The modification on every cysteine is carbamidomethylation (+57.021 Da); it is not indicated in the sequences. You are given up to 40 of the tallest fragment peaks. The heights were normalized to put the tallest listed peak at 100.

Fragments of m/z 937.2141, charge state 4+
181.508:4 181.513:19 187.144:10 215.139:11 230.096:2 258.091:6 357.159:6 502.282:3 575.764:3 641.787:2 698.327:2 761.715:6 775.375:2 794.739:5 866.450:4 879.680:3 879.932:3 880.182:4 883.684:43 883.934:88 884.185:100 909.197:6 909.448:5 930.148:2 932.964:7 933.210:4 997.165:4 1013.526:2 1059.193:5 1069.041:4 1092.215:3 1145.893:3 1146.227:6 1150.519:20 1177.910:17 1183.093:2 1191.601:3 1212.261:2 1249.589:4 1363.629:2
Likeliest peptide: ITPCVWSDTNGHKLPALLLEHNVPYDASDVMPR (probable, 90%)
PTMs: only the fixed ones | Molecular formula: C166H257N45O50S2 | Calculated monoisotopic mass: 3744.8392 Da | Precursor error: -3.2 ppm | Cleavages seen: 10 of 32 | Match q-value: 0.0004 | Protein match: Guanylate cyclase domain-containing protein (CHLRE_01g030500v5, A0A2K3E6N8) | Protein positions: 318-350 | Observed mass: 3744.827 Da | Order not shown by the fragments: I1-T2, P3-C4, S7-L14, P15-H21, P24-D26, A27-D29, V30-R33
Fragment matches: y4 at 502.282; y7 at 775.375; y10 at 1150.519; y10²⁺ at 575.764; y11 at 1249.589; y12 at 1363.629; y19²⁺ at 1069.041; y27³⁺ at 997.165; y28³⁺ at 1059.193; y29³⁺ at 1092.215; y31³⁺ at 1177.910; y31⁴⁺ at 883.684; b2 at 215.139; a2 at 187.144; precursor-NH3⁴⁺ at 932.964; int. PCV at 357.159; y31⁴⁺ 13C at 883.934; y31⁴⁺ 13C2 at 884.185; precursor-NH3⁴⁺ 13C at 933.210

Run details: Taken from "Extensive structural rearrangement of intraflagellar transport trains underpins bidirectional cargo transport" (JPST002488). This sample is of Chlamydomonas reinhardtii origin. Deciliated cilia cross-linked in situ with 1 mM DSSO, acetone precipitated, reduced, alkylated, digested with trypsin/LysC, C18 desalted, fractionated by Superdex 30 size exclusion chromatography; Orbitrap Eclipse LC-MS with FAIMS at several compensation voltages. Sample details: strain: CC-4422 (dhc1b-3, mt+); genotype: dhc1b-3 temperature-sensitive dynein-2 heavy chain mutant; material: cilia; treatment: 34 °C for 10 hours, in situ DSSO cross-linking; medium: Tris-acetate-phosphate (TAP); extract: DSSO cross-linked peptides, size exclusion chromatography fraction; fraction: SEC A4. The proteins underwent trypsin digestion. MS used: Orbitrap Eclipse.